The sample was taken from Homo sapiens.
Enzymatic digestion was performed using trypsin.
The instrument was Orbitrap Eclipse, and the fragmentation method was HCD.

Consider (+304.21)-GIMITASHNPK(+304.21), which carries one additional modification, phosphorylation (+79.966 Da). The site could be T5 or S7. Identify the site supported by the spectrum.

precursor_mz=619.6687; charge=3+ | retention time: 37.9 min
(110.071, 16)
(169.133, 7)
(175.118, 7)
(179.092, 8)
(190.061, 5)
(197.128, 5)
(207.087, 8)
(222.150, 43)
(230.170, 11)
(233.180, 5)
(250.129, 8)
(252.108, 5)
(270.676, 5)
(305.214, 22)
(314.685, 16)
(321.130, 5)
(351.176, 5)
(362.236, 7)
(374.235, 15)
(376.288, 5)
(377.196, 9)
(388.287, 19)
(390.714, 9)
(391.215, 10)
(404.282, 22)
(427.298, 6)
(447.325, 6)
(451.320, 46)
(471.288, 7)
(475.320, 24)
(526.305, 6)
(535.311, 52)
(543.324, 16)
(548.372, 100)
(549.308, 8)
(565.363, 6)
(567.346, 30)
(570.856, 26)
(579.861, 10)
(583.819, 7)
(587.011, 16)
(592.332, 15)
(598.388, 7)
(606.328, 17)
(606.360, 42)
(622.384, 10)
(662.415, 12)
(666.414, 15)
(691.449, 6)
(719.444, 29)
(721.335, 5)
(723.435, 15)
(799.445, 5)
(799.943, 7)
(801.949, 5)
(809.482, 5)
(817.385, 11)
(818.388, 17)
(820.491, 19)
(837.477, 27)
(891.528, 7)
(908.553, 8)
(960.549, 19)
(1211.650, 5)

The modified site is S7, giving (+304.21)-GIMITAS(+79.97)HNPK(+304.21). Looking at b5 at 820.491 and b6 at 891.528, the match is with S7, not with T5.

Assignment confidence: firm
Peak annotations:
110.071	immonium H
305.214	cleaved tag
362.236	b1
447.325	a2
451.320	y1
475.320	b2
548.372	y2
549.308	b8-98(2+)
587.011	precursor-98(3+)
606.328	b9-98(2+)
606.360	b3
662.415	y3
691.449	a4
719.444	b4
820.491	b5
891.528	b6
960.549	b7-98
1211.650	b9-98